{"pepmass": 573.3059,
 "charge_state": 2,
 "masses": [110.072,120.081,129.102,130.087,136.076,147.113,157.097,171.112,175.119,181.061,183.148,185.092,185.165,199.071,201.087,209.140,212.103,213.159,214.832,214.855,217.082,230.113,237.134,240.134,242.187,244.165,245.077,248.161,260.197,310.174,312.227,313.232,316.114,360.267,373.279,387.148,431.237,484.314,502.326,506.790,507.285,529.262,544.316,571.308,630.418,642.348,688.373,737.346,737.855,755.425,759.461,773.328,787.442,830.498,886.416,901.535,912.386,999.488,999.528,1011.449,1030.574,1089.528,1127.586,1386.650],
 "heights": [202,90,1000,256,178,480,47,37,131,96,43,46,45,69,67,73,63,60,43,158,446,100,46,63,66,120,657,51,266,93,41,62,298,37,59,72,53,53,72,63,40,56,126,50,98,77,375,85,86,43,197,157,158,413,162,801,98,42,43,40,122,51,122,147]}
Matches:
#1 DEAAEKEILK: 99%
PTMs: none
Monoisotopic mass: 1144.5976 Da
Precursor mass error: -0.3 ppm
Matched intensity: 61%
Backbone bonds with an ion: 9 of 9
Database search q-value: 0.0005
Taxon: Brachypodium distachyon
Observed mass: 1144.597 Da
Assigned peaks:
129.102 → y1-H2O
901.535 → y8
245.077 → b2
147.113 → y1
217.082 → a2
830.498 → y7
316.114 → b3
260.197 → y2
130.087 → y1-NH3
759.461 → y6
886.416 → b8
773.328 → b7
1030.574 → y9
630.418 → y5
502.326 → y4
387.148 → b4
201.087 → internal EA
242.187 → y2-H2O
506.790 → y9-H2O^2
373.279 → y3
484.314 → y4-H2O

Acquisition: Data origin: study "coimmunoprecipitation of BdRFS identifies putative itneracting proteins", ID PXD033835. In terms of species, the sample is from Brachypodium distachyon. Recorded for this sample: material: leaf; health: healthy; extract: co-immunoprecipitation eluate, in-gel trypsin digest. The protease used was trypsin. Instrument for these spectra: Q Exactive HF. Processing: isotope clusters collapsed and converted to charge 1; other peaks left as measured.